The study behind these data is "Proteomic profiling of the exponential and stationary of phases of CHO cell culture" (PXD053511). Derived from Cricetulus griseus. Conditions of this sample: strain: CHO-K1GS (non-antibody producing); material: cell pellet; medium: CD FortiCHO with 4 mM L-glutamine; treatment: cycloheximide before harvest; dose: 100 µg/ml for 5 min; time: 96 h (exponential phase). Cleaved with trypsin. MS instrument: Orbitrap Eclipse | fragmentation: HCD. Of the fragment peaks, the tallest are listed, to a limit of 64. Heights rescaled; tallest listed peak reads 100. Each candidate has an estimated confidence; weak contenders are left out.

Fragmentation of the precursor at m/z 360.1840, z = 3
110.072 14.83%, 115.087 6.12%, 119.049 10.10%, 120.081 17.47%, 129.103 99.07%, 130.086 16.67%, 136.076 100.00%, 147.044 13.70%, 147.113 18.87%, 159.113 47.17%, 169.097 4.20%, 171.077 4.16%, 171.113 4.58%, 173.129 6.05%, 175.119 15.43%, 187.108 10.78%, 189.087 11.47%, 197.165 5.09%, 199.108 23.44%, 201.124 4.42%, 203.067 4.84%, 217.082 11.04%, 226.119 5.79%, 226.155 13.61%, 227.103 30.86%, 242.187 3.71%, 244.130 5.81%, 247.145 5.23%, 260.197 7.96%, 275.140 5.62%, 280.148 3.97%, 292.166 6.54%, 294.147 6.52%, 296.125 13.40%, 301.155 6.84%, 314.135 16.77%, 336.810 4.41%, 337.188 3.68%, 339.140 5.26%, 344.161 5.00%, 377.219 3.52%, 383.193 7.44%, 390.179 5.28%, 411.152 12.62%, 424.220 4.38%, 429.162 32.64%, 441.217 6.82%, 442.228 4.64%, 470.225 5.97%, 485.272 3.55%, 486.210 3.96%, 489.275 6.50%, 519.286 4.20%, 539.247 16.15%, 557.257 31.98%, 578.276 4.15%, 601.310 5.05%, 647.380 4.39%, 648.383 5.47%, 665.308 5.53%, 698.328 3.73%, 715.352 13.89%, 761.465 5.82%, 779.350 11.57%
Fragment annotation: {"y1 +K": 147.113, "y2 +M(ox)": 294.147, "y3 +F": 441.217, "y4 +H": 578.276, "y5 +S": 665.308, "y6 +N": 779.350, "y6^2": 390.179, "b2 +LS": 201.124, "y1-H2O": 129.103, "y1-NH3": 130.086, "y3-CH4SO": 377.219, "y5-CH4SO": 601.310, "y6-CH4SO": 715.352, "a2": 173.129, "imm H": 110.072, "imm F": 120.081}
Best candidate: LSVNSHFM(ox)K, probability 0.90
Modified residues: oxidation on M8
Calculated monoisotopic mass: 1077.5277 Da
Share of listed intensity explained: 30%
Precursor neutral mass: 1077.530 Da